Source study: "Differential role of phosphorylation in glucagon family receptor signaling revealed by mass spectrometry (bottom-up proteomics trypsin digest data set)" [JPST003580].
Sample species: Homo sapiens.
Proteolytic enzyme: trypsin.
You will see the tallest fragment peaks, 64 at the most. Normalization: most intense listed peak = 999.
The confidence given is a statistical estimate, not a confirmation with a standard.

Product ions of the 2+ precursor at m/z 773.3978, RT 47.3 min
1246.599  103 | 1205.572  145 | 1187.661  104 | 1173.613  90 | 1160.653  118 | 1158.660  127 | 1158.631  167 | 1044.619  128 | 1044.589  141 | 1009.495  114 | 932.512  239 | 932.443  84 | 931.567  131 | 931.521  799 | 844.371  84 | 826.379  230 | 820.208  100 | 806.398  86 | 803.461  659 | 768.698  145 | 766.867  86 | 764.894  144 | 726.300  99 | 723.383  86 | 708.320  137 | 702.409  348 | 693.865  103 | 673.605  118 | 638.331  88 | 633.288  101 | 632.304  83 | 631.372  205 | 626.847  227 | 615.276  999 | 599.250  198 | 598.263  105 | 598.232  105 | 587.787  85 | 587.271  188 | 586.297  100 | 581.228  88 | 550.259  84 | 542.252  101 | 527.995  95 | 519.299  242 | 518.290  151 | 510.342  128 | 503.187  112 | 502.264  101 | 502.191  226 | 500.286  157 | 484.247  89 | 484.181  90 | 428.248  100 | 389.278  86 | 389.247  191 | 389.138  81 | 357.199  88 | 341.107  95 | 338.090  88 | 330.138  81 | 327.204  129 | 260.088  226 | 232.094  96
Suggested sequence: [Carbamidomethyl]-SDQNLQTALELTR
Certainty: medium
Neutral mass: 1544.781 Da
Matched peaks:
  615.276 b_5
  931.521 y_8
  803.461 y_7
  702.409 y_6
  826.379 b_7-H2O
  260.088 b_2
  502.191 b_4
  631.372 y_5
  389.247 y_3
  500.286 y_4-H2O
  518.290 y_4
  764.894 precursor-NH3++
  1044.619 y_9
  1158.660 y_10
  726.300 b_6-NH3
  232.094 a_2
  484.181 b_4-H2O
  844.371 b_7